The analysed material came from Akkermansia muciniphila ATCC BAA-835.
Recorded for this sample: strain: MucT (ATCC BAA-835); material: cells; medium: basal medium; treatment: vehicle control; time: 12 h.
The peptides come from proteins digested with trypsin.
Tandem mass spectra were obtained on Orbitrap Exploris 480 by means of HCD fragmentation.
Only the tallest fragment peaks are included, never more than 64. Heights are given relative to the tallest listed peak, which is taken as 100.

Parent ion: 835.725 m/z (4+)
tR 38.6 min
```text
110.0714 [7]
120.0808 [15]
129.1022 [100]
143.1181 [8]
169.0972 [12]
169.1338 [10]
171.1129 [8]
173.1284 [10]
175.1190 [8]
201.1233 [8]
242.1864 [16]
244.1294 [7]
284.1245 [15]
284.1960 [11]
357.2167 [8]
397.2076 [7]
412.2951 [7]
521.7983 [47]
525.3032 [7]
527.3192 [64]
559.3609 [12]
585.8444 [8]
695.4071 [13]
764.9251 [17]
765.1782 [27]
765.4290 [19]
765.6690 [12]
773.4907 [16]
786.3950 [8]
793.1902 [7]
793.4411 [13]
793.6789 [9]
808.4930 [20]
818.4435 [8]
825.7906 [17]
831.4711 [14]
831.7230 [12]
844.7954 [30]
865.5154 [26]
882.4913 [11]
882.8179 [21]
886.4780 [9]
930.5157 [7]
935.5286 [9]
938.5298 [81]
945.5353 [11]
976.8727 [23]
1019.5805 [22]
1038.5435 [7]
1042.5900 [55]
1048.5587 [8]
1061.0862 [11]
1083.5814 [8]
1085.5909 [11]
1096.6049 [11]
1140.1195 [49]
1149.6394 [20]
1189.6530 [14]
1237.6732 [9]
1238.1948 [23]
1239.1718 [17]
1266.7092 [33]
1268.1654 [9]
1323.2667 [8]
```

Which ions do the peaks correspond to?
175.12 is y1 | 559.36 is y5 | 773.49 is y7 | 945.54 is y9 | 1042.59 is y10 | 521.80 is y10(2+) | 585.84 is y11(2+) | 930.52 is y17(2+) | 1061.09 is y19(2+) | 1096.60 is y20(2+) | 1140.12 is y21(2+) | 1189.65 is y22(2+) | 793.44 is y22(3+) | 1238.19 is y23(2+) | 825.79 is y23(3+) | 844.80 is y24(3+) | 882.49 is y25(3+) | 938.53 is y27(3+) | 976.87 is y28(3+) | 764.93 is y29(4+) | 793.19 is y30(4+) | 171.11 is b2 | 284.20 is b3 | 412.30 is b4 | 527.32 is b5 | 695.41 is b7 | 808.49 is b8 | 865.52 is b9 | 1085.59 is b21(2+) | 1149.64 is b22(2+) | 143.12 is a2 | 831.47 is parent-17(4+) | 169.10 is int PA | 242.19 is int IK | 244.13 is int KD | 284.12 is int DPA | 357.22 is int IKD | 397.21 is int DPAL | 120.08 is F immonium | 765.18 is y29(4+) 13C | 765.43 is y29(4+) 13C2 | 831.72 is parent-17(4+) 13C | 882.82 is y25(3+) 13C

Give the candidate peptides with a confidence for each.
{"GLIKDPALGPVSANFLFRDSAKPGDTITLGIR": 0.90}